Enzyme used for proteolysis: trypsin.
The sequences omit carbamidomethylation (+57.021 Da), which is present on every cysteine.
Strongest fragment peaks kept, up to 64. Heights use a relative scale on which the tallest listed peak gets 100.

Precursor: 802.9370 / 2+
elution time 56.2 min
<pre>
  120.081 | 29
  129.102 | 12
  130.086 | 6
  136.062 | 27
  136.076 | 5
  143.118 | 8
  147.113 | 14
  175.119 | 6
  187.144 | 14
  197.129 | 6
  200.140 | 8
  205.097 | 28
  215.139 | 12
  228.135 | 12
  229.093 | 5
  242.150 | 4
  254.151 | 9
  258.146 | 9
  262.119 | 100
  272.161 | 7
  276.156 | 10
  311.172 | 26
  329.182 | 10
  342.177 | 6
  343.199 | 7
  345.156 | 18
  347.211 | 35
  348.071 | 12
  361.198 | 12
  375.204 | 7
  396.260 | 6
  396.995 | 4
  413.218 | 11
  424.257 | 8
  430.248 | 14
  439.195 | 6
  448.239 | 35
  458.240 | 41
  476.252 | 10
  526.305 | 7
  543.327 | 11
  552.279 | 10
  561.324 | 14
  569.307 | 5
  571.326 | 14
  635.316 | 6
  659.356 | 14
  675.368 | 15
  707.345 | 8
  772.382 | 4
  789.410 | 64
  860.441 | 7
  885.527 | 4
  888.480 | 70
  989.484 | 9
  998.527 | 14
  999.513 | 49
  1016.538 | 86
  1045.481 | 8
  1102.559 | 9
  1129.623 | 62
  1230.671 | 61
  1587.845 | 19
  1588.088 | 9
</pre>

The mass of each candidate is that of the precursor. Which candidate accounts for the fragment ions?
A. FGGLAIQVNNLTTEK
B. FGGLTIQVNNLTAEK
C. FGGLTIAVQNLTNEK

It is B, FGGLTIQVNNLTAEK. The matched b and y ions number 6 for A, 14 for B and 9 for C.

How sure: 99%
Interpreted peaks:
* 120.081 = imm. F
* 129.102 = y1-H2O
* 130.086 = y1-NH3
* 147.113 = y1
* 187.144 = int. LT-CO
* 197.129 = int. LT-H2O
* 200.140 = int. QV-CO
* 205.097 = b2
* 215.139 = int. LT
* 228.135 = int. QV
* 229.093 = int. NN
* 242.150 = int. IQ
* 254.151 = int. GLT-H2O
* 258.146 = y2-H2O
* 262.119 = b3
* 272.161 = int. GLT
* 276.156 = y2
* 329.182 = y3-H2O
* 342.177 = int. QVN
* 343.199 = int. TIQ
* 347.211 = a4
* 375.204 = b4
* 448.239 = y4
* 458.240 = b5-H2O
* 476.252 = b5
* 561.324 = y5
* 571.326 = b6-H2O
* 675.368 = y6
* 772.382 = y7-NH3
* 789.410 = y7
* 888.480 = y8
* 998.527 = y9-H2O
* 999.513 = y9-NH3
* 1016.538 = y9
* 1129.623 = y10
* 1230.671 = y11